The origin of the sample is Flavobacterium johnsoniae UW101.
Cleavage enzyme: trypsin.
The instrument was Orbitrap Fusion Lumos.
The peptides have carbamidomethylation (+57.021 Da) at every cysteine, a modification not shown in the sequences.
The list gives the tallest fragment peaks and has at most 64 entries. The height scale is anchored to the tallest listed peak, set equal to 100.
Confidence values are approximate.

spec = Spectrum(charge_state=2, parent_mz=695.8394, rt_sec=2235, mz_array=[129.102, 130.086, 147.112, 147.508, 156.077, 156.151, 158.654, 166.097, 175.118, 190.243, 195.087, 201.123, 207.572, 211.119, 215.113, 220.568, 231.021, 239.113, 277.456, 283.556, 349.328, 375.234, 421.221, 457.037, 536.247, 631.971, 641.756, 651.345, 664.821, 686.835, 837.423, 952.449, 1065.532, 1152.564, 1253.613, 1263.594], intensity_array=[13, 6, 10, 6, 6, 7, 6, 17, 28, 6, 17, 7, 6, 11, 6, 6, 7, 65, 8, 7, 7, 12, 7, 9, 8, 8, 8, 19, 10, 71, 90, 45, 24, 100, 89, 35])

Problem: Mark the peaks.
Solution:
175.118  y(1)
375.234  y(3)
651.345  y(5)
837.423  y(6)
952.449  y(7)
1065.532  y(8)
1152.564  y(9)
1253.613  y(10)
239.113  b(2)
421.221  b(4)-18
536.247  b(5)-18
211.119  a(2)
686.835  prec-18^2+
201.123  int(SI)

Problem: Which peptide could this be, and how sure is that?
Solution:
1) HTSIDWFETVR - 0.99

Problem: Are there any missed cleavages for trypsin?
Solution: No.

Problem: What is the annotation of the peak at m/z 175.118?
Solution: mz=175.118; ion=y(1); description=the last residue (R), charge 1+

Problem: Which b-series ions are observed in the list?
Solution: b2.